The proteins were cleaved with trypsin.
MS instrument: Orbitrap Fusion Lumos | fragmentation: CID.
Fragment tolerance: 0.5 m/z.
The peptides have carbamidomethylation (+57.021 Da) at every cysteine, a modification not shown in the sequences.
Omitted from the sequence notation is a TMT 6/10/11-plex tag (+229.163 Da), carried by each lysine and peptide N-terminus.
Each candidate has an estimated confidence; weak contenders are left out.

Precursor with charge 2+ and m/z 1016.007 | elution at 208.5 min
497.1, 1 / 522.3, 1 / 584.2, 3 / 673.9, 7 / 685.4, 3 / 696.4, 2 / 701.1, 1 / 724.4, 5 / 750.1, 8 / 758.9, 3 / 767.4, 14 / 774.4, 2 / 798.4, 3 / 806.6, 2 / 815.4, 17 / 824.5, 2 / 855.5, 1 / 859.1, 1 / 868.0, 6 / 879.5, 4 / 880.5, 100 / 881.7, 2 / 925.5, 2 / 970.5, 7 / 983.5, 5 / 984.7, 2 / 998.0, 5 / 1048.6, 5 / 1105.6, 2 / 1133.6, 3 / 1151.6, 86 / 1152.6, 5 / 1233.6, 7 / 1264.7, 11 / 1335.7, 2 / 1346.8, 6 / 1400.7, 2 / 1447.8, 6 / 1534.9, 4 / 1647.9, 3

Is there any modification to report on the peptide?
No modification to report.

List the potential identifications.
YESSALPAGQLTSLSDY
Match probability: 99%
Other contenders: none found

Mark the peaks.
522.3: b2 | 584.2: y5 | 685.4: y6 | 696.4: b4 | 767.4: b5 | 798.4: y7 | 880.5: b6 | 983.5: y9 | 984.7: y9 iso1 | 1048.6: b8 | 1105.6: b9 | 1133.6: y11-H2O | 1151.6: y11 | 1152.6: y11 iso1 | 1233.6: b10 | 1264.7: y12 | 1346.8: b11 | 1447.8: b12 | 1534.9: b13 | 1647.9: b14

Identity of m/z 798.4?
m/z 798.4 is due to y7, that is, the last 7 residues (LTSLSDY), charge 1+.

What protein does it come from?
Heat shock protein 75 kDa, mitochondrial (Trap1, Q5XHZ0), residues 472 to 488.